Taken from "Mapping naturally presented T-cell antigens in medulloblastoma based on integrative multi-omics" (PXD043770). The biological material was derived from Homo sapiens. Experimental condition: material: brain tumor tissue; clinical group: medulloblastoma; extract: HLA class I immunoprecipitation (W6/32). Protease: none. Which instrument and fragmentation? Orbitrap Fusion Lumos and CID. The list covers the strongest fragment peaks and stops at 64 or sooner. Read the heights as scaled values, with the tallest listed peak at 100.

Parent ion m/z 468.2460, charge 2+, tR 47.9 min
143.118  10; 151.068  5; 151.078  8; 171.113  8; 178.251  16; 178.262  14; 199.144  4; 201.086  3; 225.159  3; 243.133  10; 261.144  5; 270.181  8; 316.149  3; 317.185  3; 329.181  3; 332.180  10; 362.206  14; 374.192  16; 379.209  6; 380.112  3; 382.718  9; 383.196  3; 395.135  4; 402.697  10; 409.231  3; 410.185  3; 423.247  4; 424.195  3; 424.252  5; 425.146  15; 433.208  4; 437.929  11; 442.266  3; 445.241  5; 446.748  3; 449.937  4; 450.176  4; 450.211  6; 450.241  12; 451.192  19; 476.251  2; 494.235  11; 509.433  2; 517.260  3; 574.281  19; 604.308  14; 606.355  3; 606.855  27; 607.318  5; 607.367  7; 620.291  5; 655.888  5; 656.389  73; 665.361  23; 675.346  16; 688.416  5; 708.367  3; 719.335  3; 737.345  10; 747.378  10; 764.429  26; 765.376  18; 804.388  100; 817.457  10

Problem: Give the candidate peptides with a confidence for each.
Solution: VVYGGGAAEI
Confidence in the match: 99%

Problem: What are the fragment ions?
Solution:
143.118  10 ?; 151.068  5 ?; 151.078  8 ?; 171.113  8 ?; 178.251  16 ?; 178.262  14 ?; 199.144  4 b2; 201.086  3 ?; 225.159  3 ?; 243.133  10 y2-18; 261.144  5 y2; 270.181  8 ?; 316.149  3 ?; 317.185  3 ?; 329.181  3 ?; 332.180  10 y3; 362.206  14 b3; 374.192  16 ?; 379.209  6 ?; 380.112  3 ?; 382.718  9 ?; 383.196  3 ?; 395.135  4 ?; 402.697  10 ?; 409.231  3 ?; 410.185  3 ?; 423.247  4 ?; 424.195  3 ?; 424.252  5 ?; 425.146  15 ?; 433.208  4 ?; 437.929  11 ?; 442.266  3 ?; 445.241  5 ?; 446.748  3 ?; 449.937  4 ?; 450.176  4 ?; 450.211  6 ?; 450.241  12 ?; 451.192  19 ?; 476.251  2 b5; 494.235  11 ?; 509.433  2 ?; 517.260  3 y6; 574.281  19 y7; 604.308  14 b7; 606.355  3 ?; 606.855  27 ?; 607.318  5 ?; 607.367  7 ?; 620.291  5 ?; 655.888  5 ?; 656.389  73 ?; 665.361  23 ?; 675.346  16 b8; 688.416  5 ?; 708.367  3 ?; 719.335  3 y8-18; 737.345  10 y8; 747.378  10 ?; 764.429  26 ?; 765.376  18 ?; 804.388  100 b9; 817.457  10 ?

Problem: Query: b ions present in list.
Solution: b2, b3, b5, b7, b8 and b9.

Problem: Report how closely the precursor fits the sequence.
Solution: Compared with the calculated m/z (468.2453), the error amounts to +1.5 ppm.

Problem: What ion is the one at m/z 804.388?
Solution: m/z 804.388, ion b9, the first 9 residues (VVYGGGAAE), charge 1+.